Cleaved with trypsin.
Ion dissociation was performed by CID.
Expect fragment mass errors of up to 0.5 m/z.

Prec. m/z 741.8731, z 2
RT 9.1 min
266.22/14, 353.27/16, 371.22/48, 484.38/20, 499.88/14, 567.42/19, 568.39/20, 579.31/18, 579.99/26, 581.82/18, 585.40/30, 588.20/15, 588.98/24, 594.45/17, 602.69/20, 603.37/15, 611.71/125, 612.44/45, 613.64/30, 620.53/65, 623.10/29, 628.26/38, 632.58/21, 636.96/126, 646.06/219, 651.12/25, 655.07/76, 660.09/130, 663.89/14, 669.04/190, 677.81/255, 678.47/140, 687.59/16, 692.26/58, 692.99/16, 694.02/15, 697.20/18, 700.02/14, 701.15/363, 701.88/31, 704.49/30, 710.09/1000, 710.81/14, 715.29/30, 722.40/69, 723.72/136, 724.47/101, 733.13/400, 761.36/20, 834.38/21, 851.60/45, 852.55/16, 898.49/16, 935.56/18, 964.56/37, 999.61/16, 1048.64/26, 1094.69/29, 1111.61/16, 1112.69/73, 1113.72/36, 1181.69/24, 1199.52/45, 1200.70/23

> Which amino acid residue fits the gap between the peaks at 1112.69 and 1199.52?
The spacing of 86.83 matches serine (S), whose residue mass is 87.03.

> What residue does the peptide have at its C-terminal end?
K = lysine.

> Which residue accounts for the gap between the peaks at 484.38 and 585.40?
The residue mass of threonine (T) is 101.05, which matches the gap of 101.02.

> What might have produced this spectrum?
KDQM(ox)IEHTISHK
How sure: near certain, 99%

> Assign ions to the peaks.
371.22 = y3, 484.38 = y4, 585.40 = y5, 722.40 = y6, 851.60 = y7, 964.56 = y8, 620.53 = y10++, 677.81 = y11++, 761.36 = b6, 1112.69 = b9, 1199.52 = b10, 704.49 = y6-H2O, 834.38 = y7-NH3, 1181.69 = b10-H2O, 669.04 = b11++ or y11-H2O++, 733.13 = p-H2O++, 852.55 = y7 isotope, 1113.72 = b9 isotope, 1200.70 = b10 isotope

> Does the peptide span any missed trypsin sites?
It contains 1, located after K1.

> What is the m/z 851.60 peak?
The peak at m/z 851.60 comes from y7, that is, the last 7 residues (EHTISHK), charge 1+.